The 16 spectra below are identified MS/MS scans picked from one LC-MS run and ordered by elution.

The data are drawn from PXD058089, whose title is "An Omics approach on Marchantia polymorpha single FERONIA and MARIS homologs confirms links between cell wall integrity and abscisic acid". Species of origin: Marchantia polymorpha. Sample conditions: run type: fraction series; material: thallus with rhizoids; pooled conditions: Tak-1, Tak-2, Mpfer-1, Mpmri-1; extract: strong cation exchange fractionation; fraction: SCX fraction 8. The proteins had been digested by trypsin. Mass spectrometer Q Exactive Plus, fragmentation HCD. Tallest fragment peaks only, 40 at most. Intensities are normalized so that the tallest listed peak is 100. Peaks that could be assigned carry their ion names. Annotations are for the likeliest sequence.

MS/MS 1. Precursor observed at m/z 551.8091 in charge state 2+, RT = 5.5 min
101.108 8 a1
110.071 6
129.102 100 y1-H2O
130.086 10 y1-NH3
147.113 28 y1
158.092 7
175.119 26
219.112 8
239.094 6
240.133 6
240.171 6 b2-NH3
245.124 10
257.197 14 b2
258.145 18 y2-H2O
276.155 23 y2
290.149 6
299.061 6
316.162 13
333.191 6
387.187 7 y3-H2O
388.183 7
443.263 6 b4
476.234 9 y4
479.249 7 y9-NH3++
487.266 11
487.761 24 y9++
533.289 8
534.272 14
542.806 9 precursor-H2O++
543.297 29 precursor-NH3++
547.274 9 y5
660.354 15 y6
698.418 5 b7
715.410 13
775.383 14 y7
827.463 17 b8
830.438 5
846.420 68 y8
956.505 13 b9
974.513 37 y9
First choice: KKADLAAEEK
Conf.: 0.99
Could also be: none
Monoisotopic mass: 1101.6030 Da
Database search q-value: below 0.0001
Neutral mass: 1101.604 Da
Stretches of unproven order: none

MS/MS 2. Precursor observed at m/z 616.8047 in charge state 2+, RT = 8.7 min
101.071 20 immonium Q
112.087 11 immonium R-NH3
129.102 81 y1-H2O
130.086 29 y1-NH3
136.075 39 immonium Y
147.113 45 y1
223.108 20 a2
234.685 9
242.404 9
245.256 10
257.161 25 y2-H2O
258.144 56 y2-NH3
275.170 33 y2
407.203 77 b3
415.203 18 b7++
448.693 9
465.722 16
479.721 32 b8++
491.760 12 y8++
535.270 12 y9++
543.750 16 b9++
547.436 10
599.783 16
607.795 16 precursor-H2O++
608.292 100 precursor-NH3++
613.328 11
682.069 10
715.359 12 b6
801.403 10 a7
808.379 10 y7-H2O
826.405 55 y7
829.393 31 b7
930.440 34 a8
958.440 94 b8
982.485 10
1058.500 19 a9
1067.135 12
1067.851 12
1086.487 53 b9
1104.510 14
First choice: YSRPPNNEQK
Conf.: 0.99
Could also be: none
Monoisotopic mass: 1231.5945 Da
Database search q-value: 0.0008
Neutral mass: 1231.595 Da
Stretches of unproven order: P4-N6

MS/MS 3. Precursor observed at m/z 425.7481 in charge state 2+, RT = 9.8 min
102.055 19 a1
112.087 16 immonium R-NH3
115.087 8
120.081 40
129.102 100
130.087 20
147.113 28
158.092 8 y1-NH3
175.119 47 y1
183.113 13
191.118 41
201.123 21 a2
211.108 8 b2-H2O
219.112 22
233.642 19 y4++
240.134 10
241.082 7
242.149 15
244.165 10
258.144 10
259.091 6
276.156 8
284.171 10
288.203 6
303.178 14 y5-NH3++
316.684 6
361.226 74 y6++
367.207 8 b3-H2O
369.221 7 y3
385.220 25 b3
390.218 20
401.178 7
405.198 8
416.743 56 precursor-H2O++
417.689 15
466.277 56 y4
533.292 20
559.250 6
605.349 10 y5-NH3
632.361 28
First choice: EVRPPPR
Conf.: 0.95
Could also be: none
Monoisotopic mass: 849.4821 Da
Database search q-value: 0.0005
Neutral mass: 849.482 Da
Stretches of unproven order: V2-R3

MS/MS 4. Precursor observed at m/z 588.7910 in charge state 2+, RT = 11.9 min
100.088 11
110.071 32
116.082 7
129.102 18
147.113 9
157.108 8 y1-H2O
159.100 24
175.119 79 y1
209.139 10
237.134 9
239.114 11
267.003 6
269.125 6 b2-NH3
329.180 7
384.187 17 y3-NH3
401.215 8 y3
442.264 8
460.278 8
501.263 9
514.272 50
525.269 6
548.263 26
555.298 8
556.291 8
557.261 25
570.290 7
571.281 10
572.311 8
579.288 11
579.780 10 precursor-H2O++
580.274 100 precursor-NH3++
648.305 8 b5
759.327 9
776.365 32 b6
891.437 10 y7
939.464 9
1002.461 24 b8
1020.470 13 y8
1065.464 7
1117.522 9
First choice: REQAYQPER
Conf.: 0.99
Could also be: none
Monoisotopic mass: 1175.5683 Da
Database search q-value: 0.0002
Neutral mass: 1175.567 Da
Stretches of unproven order: Q3-Y5, P7-E8

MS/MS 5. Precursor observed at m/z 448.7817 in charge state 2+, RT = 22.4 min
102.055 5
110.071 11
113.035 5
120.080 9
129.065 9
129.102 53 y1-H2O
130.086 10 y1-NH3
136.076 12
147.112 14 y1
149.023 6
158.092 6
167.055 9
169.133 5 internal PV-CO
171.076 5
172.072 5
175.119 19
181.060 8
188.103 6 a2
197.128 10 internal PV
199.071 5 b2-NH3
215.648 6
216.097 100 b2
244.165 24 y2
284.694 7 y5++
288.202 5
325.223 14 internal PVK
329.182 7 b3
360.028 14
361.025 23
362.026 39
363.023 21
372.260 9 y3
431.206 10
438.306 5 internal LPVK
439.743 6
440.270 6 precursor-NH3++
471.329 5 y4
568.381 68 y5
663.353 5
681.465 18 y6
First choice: TNLPVKPK
Conf.: 0.99
Could also be: none
Monoisotopic mass: 895.5491 Da
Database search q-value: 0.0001
Neutral mass: 895.549 Da
Stretches of unproven order: T1-N2

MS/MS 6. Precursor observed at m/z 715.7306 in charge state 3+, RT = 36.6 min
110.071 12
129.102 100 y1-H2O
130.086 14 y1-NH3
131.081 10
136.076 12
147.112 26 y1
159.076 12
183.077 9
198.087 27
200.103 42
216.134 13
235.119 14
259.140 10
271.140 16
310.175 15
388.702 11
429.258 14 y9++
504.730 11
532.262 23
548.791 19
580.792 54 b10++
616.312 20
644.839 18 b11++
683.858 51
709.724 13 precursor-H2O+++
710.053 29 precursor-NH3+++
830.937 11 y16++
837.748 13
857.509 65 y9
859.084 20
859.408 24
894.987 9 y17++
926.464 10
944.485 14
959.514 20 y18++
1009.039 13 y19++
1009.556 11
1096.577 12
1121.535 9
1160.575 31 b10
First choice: KVEKEETQTSKPSAALASLK
Conf.: 0.90
Could also be: none
Monoisotopic mass: 2144.1689 Da
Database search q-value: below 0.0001
Neutral mass: 2144.170 Da
Stretches of unproven order: E5-S10, P12-L19

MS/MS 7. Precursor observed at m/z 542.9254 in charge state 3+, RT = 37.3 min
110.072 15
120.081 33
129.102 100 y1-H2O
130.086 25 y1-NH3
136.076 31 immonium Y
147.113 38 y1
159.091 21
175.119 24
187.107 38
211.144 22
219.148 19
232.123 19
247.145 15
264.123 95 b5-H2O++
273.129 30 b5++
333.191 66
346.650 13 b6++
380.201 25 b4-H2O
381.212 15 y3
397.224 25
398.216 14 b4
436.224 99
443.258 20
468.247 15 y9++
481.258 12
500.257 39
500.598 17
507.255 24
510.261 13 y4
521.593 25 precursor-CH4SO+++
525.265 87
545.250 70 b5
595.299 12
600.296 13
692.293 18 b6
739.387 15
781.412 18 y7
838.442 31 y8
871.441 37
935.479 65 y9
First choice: RGPSM(+15.99)M(+15.99)PGGTLEAYK
Conf.: 0.99
Could also be: none
Monoisotopic mass: 1625.7542 Da
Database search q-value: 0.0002
Neutral mass: 1625.754 Da
Stretches of unproven order: R1-S4, G9-L11, A13-Y14

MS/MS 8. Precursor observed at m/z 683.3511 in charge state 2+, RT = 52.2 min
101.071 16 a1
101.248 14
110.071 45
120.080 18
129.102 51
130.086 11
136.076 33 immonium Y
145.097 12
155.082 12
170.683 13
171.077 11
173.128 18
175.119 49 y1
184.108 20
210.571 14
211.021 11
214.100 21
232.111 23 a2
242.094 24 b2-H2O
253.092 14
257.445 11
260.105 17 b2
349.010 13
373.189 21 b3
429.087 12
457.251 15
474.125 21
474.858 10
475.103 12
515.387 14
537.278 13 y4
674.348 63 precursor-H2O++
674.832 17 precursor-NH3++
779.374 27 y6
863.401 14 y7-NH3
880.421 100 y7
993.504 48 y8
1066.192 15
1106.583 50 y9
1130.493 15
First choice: QMLITNQQAYR
Conf.: 0.99
Could also be: none
Monoisotopic mass: 1364.6871 Da
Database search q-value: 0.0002
Neutral mass: 1364.688 Da
Stretches of unproven order: Q1-M2, N6-Q7, Q8-Y10

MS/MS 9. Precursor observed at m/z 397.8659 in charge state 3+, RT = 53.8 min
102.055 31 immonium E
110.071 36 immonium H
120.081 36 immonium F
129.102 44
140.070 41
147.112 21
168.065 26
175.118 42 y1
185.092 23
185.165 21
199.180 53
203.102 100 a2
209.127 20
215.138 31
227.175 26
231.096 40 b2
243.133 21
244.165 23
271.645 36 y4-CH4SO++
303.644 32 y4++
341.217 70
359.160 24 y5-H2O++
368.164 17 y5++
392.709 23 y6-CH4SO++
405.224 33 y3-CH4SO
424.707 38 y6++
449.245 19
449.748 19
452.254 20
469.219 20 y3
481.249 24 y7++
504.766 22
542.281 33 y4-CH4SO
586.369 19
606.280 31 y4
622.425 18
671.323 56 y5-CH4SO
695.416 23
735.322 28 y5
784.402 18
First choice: TELLEHFM(+15.99)R
Conf.: 0.99
Could also be: none
Monoisotopic mass: 1190.5754 Da
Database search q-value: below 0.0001
Neutral mass: 1190.576 Da
Stretches of unproven order: T1-E2, F7-M8

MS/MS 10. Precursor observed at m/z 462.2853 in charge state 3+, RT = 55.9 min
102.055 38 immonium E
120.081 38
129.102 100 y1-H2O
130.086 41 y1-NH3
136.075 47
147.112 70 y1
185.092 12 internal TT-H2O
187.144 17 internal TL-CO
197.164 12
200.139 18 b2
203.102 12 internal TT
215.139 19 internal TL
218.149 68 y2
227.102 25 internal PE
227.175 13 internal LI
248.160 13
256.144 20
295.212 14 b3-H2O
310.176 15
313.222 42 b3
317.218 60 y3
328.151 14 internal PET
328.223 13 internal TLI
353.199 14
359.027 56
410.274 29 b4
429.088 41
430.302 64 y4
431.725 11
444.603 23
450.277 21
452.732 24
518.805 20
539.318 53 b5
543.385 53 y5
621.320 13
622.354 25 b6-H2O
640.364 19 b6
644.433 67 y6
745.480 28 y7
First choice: KALPETTTLIVAK
Conf.: 0.99
Could also be: none
Monoisotopic mass: 1383.8337 Da
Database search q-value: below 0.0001
Neutral mass: 1383.834 Da
Stretches of unproven order: K1-A2

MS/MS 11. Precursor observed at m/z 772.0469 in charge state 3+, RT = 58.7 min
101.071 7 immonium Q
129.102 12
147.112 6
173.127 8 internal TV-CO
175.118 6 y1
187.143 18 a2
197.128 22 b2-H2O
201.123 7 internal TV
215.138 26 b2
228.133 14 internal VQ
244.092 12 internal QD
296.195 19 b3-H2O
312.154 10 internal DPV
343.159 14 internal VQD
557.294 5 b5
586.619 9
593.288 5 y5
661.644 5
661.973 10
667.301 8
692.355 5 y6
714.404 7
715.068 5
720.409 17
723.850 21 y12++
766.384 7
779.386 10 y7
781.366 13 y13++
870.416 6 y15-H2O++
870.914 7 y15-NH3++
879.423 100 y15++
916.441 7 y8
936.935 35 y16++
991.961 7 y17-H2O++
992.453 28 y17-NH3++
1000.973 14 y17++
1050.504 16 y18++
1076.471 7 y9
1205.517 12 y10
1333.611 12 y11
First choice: LTVQDPVDIKEC(+57.02)HSVETSTR
Conf.: 0.99
Could also be: none
Monoisotopic mass: 2313.1271 Da
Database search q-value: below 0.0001
Neutral mass: 2313.119 Da
Stretches of unproven order: L1-T2, P6-V7, E16-T19

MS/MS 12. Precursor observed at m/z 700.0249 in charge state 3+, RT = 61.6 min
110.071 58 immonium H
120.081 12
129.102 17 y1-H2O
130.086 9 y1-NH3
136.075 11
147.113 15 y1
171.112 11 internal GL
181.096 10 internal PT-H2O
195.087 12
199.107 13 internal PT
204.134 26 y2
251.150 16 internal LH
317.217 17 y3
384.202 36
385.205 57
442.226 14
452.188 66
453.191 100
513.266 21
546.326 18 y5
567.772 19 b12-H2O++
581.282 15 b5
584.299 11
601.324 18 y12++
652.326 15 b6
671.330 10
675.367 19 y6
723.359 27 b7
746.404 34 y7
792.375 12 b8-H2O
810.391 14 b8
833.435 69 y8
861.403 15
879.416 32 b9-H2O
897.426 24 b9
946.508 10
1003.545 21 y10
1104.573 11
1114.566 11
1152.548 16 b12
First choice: C(+57.02)VLHAAASSPTGLSAETQIGK
Conf.: 0.99
Could also be: none
Monoisotopic mass: 2097.0525 Da
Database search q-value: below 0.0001
Neutral mass: 2097.053 Da
Stretches of unproven order: C1-A5, P10-T11, T17-Q18

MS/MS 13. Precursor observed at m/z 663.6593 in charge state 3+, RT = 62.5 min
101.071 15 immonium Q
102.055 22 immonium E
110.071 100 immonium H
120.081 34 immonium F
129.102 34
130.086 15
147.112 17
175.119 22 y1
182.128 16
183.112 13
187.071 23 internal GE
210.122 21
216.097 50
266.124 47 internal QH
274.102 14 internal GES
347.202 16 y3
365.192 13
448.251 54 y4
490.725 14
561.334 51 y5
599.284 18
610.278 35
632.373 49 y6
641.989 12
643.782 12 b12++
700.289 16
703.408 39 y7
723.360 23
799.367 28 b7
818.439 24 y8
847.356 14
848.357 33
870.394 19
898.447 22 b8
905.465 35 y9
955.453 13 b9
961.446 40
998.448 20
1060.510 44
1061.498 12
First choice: IQHGFTDVGESDAALTATR
Conf.: 0.99
Could also be: none
Monoisotopic mass: 1987.9599 Da
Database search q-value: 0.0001
Neutral mass: 1987.956 Da
Stretches of unproven order: I1-D7, A17-T18
Likely co-fragmented peptide: TNIQM(+15.99)IGAFC(+57.02)R/2 at m/z 663.82, with b2 216.097, y5 610.278, y6 723.360, y7 870.394, y8 998.448

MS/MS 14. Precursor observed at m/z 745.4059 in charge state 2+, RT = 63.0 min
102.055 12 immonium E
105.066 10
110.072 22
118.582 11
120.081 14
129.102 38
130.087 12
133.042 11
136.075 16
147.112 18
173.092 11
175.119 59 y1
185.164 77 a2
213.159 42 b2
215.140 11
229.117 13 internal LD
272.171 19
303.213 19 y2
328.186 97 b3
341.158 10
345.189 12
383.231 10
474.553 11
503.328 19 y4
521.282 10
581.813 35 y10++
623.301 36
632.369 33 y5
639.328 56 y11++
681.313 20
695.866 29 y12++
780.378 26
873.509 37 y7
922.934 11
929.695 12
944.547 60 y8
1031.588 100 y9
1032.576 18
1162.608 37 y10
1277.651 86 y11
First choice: VLDMSAQLETVKR
Conf.: 0.99
Could also be: none
Monoisotopic mass: 1488.7970 Da
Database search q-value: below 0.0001
Neutral mass: 1488.797 Da
Stretches of unproven order: Q7-L8, T10-V11

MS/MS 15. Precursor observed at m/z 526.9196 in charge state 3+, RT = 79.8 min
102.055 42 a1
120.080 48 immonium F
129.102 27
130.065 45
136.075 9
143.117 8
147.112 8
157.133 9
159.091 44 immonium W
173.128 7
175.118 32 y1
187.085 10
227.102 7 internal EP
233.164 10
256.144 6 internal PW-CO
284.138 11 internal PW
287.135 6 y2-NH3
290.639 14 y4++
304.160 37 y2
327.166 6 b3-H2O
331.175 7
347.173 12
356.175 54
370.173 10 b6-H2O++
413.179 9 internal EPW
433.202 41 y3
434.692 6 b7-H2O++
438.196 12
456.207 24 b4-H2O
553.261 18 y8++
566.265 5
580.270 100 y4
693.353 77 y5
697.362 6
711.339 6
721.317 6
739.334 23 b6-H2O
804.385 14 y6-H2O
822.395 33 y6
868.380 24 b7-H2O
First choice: ESKEPWELFEER
Conf.: 0.99
Could also be: none
Monoisotopic mass: 1577.7362 Da
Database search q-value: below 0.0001
Neutral mass: 1577.737 Da
Stretches of unproven order: E1-E4, P5-W6

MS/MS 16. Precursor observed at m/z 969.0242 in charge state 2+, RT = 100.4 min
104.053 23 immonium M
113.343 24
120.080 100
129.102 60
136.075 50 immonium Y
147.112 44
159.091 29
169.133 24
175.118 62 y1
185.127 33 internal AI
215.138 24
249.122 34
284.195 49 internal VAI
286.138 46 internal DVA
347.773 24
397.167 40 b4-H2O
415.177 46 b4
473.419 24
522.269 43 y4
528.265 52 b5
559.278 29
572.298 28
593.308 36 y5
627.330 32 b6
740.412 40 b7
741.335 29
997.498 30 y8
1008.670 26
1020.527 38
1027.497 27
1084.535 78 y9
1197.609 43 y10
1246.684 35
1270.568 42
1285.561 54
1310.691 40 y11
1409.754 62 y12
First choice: EDVAIVLISQYIASM(+15.99)IR
Conf.: 0.99
Could also be: none
Monoisotopic mass: 1936.0339 Da
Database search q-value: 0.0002
Neutral mass: 1936.034 Da
Stretches of unproven order: E1-A4, Q10-I12, S14-I16